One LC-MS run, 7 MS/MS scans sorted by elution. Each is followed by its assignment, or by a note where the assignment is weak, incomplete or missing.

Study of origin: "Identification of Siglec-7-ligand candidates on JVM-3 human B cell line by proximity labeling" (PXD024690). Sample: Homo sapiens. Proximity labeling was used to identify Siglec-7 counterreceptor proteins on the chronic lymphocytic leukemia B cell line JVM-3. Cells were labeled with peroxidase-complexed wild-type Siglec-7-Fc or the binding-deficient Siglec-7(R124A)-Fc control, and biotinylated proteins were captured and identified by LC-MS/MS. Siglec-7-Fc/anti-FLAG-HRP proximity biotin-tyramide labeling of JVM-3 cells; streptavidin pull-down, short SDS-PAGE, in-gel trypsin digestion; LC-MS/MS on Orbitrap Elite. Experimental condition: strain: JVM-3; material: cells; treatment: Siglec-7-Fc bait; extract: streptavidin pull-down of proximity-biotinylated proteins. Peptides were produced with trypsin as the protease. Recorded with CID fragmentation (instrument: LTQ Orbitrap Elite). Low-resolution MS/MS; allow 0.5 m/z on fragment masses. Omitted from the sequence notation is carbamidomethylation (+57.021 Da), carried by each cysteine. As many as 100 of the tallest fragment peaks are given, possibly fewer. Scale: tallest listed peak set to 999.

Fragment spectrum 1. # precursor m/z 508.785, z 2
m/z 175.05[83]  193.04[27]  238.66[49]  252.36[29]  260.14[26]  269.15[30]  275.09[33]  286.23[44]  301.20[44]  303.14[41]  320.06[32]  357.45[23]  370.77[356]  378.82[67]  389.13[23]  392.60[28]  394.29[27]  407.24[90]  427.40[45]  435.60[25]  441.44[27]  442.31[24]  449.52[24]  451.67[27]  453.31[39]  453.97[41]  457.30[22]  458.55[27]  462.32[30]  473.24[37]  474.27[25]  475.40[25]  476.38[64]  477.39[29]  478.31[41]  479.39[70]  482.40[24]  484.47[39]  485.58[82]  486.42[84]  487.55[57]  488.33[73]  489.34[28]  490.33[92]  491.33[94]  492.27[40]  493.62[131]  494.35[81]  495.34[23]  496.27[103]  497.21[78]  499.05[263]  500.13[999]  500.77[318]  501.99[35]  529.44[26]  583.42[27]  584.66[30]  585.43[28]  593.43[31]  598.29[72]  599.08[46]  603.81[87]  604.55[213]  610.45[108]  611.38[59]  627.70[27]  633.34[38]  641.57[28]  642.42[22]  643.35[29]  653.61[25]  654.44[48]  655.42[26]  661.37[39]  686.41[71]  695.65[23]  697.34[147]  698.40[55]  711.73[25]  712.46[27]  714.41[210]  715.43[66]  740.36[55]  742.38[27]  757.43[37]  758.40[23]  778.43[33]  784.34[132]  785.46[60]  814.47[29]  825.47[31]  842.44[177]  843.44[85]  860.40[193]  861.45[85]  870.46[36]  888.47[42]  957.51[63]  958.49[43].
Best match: (fo)-KEQTIEIK (medium, 75%); else K(fo)EQTIEIK (very low, 15%); else RYSPPIQR (very low, 5%)
Assigned peaks under the best match: y2 at 260.14; b2-NH3 at 269.15; b2 at 286.23; y3 at 389.13; parent-H2O^2 at 500.13; b5-H2O at 610.45; y6-NH3 at 714.41; y6-NH3 isotope at 715.43; b6-NH3 at 740.36; b6 at 757.43; b6 isotope at 758.40; y7-H2O or a7 at 842.44; y7 at 860.40; y7 isotope at 861.45; b7 at 870.46

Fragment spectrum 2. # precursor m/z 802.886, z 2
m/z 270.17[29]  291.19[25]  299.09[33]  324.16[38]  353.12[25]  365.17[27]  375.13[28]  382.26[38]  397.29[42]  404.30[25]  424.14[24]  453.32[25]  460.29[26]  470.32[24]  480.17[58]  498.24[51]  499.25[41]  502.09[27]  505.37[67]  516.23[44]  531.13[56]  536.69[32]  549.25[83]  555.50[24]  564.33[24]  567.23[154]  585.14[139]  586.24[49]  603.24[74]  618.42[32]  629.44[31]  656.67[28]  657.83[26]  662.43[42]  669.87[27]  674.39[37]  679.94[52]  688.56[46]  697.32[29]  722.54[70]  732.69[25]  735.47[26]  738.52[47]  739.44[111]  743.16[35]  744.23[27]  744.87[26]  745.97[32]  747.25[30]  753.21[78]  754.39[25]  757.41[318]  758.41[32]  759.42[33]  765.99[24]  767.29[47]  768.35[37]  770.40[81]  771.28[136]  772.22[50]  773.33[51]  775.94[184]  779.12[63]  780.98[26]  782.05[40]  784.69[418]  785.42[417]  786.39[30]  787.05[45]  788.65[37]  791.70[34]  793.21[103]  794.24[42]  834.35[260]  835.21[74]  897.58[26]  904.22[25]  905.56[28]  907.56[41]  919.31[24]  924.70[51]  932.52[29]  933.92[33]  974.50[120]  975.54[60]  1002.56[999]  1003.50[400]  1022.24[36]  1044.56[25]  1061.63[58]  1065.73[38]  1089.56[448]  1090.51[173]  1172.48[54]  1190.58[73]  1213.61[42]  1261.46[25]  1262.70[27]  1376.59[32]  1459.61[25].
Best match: EVDATSPAPSTSST(fo)VK (low, 60%); else EVDATSPAPSTSS(fo)TVK (very low, 20%); else EVDATSPAPSTS(fo)STVK (very low, 5%)
Assigned peaks under the best match: y3 at 375.13; b5-H2O at 498.24; b5 at 516.23; y5 at 549.25; b6-H2O at 585.14; b6 at 603.24; b8 at 771.28; b8 isotope at 772.22; y8 at 834.35; y8 isotope at 835.21; y10 at 1002.56; y10 isotope at 1003.50; y11 at 1089.56; y11 isotope at 1090.51; y12-H2O at 1172.48; y12 at 1190.58; y14 at 1376.59

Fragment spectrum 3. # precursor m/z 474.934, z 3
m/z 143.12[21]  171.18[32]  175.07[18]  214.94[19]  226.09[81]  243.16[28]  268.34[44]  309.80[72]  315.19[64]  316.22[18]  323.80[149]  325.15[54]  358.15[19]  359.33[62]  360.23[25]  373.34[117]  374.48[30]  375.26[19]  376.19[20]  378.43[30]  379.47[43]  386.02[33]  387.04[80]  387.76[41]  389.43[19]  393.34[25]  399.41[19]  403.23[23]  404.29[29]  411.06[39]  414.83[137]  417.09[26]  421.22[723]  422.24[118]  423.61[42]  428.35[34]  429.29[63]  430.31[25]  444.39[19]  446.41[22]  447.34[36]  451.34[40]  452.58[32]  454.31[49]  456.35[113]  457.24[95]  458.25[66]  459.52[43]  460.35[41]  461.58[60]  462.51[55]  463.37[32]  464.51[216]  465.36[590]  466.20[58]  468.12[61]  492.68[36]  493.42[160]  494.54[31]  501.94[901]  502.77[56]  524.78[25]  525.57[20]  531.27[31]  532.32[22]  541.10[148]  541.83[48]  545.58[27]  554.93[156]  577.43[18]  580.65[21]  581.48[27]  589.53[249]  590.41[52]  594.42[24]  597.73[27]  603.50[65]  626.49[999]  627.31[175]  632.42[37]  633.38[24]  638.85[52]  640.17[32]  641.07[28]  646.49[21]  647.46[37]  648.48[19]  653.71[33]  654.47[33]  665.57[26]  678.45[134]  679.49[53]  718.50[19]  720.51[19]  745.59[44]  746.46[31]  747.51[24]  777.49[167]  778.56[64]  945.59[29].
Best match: (fo)-RVHPQVTVYPAK (medium, 80%)
Assigned peaks: y3 at 315.19; b5^2 at 323.80; b6^2 at 373.34; b7-H2O^2 at 414.83; b3 at 421.22; b3 isotope at 422.24; b8-H2O^2 at 464.51; y9^2 at 501.94; b9^2 at 554.93; b5 at 646.49; y6 at 678.45; y6 isotope at 679.49; y7 at 777.49; y7 isotope at 778.56; b8 at 945.59

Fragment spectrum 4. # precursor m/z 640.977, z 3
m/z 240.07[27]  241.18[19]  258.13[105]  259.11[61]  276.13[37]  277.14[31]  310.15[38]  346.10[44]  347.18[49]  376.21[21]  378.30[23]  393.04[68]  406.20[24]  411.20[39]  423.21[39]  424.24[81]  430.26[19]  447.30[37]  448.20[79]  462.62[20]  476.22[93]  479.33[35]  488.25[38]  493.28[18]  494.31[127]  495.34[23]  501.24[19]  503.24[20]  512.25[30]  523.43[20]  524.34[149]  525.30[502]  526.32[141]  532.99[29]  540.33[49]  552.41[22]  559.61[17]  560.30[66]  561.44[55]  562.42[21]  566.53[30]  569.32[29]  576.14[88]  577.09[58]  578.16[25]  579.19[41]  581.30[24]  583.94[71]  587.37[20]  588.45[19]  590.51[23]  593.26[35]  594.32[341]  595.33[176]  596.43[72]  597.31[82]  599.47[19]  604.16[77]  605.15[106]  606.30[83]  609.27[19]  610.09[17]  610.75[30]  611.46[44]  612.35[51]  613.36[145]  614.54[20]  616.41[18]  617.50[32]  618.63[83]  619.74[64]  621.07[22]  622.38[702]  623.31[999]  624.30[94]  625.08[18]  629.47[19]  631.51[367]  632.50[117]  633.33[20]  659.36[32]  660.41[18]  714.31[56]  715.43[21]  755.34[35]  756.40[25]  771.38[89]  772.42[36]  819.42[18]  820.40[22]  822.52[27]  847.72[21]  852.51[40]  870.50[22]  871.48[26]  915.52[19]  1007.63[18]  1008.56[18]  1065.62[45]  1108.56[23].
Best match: none found

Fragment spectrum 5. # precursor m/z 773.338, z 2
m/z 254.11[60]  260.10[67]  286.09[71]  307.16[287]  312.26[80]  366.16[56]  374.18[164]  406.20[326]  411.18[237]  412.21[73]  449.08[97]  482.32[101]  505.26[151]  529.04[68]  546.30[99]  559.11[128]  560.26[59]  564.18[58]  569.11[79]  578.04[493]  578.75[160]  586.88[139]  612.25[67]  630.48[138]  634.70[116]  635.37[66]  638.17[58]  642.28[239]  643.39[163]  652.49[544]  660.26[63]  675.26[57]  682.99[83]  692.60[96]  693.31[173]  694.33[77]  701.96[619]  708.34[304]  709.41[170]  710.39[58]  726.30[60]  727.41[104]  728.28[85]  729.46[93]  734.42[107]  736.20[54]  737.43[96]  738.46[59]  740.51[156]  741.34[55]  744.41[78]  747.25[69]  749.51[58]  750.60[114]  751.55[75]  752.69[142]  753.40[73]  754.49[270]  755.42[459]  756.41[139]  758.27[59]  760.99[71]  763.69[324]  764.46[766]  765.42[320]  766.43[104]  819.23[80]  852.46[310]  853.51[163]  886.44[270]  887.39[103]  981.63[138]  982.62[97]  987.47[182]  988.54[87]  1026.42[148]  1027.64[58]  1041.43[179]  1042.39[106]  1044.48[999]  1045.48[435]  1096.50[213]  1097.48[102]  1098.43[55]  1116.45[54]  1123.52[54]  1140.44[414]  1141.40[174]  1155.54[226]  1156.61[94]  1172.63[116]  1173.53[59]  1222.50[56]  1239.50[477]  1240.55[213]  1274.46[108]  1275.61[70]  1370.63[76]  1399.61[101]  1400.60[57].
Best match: (fo)-DVMQGTDEHVVCK (fairly high, 90%)
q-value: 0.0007
Assigned peaks: y2 at 307.16; b3 at 374.18; y3 at 406.20; y4 at 505.26; b5 at 559.11; b5 isotope at 560.26; y10^2 at 586.88; y5 or b6-H2O at 642.28; y11^2 at 652.49; b6 at 660.26; y12^2 at 701.96; y6-H2O at 753.40; b7-NH3 at 758.27; parent-H2O^2 at 764.46; y7 at 886.44; y7 isotope at 887.39; y8 at 987.47; y8 isotope at 988.54; b9 at 1041.43; b9 isotope at 1042.39; y9 at 1044.48; y9 isotope at 1045.48; b10-NH3 at 1123.52; b10 at 1140.44; b10 isotope at 1141.40; y10-NH3 at 1155.54; y10-NH3 isotope at 1156.61; y10 at 1172.63; y10 isotope at 1173.53; b11-NH3 at 1222.50; b11 at 1239.50; b11 isotope at 1240.55; b12 at 1399.61; b12 isotope at 1400.60

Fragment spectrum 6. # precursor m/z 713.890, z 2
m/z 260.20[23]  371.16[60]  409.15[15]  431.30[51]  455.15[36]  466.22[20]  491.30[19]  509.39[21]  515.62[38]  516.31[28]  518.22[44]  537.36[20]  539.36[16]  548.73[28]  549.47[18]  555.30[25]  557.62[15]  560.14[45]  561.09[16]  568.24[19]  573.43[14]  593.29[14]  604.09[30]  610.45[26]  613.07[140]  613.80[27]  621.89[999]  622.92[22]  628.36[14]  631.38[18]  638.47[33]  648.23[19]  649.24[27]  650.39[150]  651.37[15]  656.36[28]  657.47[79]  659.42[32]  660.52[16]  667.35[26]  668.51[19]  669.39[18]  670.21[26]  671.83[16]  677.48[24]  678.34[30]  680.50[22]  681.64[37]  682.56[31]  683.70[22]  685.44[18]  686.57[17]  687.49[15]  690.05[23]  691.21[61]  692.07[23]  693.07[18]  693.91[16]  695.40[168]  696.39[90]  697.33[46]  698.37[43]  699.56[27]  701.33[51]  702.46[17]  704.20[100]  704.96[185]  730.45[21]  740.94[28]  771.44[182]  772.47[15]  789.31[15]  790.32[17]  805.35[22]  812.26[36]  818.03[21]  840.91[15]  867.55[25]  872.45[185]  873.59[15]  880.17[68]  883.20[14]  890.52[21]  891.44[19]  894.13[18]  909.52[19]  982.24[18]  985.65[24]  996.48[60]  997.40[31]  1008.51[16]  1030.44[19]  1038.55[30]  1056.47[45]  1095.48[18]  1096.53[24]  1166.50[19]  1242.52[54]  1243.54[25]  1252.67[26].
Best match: LAT(fo)QLTGPVM(ox)PVR (fairly high, 85%)
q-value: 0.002
Assigned peaks: y3 at 371.16; y4 at 518.22; b5-H2O at 537.36; b5 at 555.30; y11-H2O^2 at 613.07; y11^2 at 621.89; b6 at 656.36; b7-H2O at 695.40; b7-H2O isotope at 696.39; parent-H2O^2 at 704.96; y7 at 771.44; y7 isotope at 772.47; y8 at 872.45; y8 isotope at 873.59; y9 at 985.65; b10-H2O at 1038.55; b10 at 1056.47; y10-NH3 at 1096.53; y11 at 1242.52; y11 isotope at 1243.54; b12 at 1252.67

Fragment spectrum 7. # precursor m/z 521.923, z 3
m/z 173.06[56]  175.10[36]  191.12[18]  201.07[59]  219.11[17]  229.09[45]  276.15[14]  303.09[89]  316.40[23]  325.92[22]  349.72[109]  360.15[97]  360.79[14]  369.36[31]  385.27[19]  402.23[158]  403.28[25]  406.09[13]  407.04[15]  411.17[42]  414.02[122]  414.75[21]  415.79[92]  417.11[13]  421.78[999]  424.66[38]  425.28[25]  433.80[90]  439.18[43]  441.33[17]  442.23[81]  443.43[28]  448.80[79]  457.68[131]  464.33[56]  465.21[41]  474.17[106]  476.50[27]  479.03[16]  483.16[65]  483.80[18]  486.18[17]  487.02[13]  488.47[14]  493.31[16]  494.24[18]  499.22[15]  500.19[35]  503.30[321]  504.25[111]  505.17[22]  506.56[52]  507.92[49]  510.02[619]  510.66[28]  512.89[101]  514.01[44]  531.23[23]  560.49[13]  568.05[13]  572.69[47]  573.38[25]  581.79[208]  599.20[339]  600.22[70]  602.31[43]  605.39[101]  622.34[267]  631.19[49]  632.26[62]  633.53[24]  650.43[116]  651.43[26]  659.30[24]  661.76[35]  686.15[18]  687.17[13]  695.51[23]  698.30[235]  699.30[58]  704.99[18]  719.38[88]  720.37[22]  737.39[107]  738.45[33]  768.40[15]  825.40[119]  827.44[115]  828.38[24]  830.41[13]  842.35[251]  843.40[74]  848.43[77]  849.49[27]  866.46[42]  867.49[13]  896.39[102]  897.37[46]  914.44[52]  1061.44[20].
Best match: (fo)-HNYGVVESFTVQR (fairly high, 85%)
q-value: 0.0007
Assigned peaks: y1 at 175.10; y2 at 303.09; b6^2 at 349.72; y6-H2O^2 at 360.15; y6^2 at 369.36; y3 at 402.23; y3 isotope at 403.28; b7^2 at 414.02; y7^2 at 433.80; b8^2 at 457.68; b4 at 500.19; y4 at 503.30; y4 isotope at 504.25; b9^2 at 531.23; b10^2 at 581.79; b5 at 599.20; b5 isotope at 600.22; b11-H2O^2 at 622.34; y5 at 650.43; y5 isotope at 651.43; b12^2 at 695.51; b6 at 698.30; b6 isotope at 699.30; y6-H2O at 719.38; y6 at 737.39; y6 isotope at 738.45; b7 at 827.44; b7 isotope at 828.38; y7-H2O at 848.43; y7-H2O isotope at 849.49; y7 at 866.46; y7 isotope at 867.49; b8-H2O at 896.39; b8 at 914.44; b9 at 1061.44